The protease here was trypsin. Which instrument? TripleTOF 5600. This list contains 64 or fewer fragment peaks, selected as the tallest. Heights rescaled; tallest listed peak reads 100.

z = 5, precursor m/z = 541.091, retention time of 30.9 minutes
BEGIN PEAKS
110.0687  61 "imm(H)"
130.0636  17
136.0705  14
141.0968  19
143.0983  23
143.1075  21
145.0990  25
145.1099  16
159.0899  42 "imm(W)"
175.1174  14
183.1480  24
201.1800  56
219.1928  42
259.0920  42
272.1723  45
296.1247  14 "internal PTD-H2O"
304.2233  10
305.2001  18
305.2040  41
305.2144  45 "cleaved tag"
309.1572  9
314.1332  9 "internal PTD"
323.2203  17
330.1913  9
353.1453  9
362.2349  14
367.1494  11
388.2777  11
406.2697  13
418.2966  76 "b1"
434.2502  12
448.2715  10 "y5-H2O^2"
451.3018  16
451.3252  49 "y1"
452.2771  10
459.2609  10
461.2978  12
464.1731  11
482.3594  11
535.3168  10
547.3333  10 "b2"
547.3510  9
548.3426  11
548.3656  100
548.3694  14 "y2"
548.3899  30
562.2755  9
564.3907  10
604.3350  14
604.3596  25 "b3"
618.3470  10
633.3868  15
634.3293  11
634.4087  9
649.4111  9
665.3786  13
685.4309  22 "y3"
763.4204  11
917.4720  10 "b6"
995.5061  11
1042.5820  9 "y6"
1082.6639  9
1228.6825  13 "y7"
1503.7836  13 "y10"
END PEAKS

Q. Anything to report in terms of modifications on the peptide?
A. Yes, it is modified: an iTRAQ 8-plex tag on the N-terminus and an iTRAQ 8-plex tag on K19.

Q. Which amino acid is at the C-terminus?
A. Lysine, K.

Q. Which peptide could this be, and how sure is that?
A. [iTRAQ8plex]-IEGPTDPLASSTWEEVHPK[iTRAQ8plex]
Est. probability: 99%

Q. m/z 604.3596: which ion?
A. The peak at m/z 604.3596 is assigned to b3, which represents the first 3 residues (IEG), charge 1+.

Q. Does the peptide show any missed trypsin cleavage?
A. It has none.

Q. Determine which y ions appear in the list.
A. y1, y2, y3, y6, y7 and y10.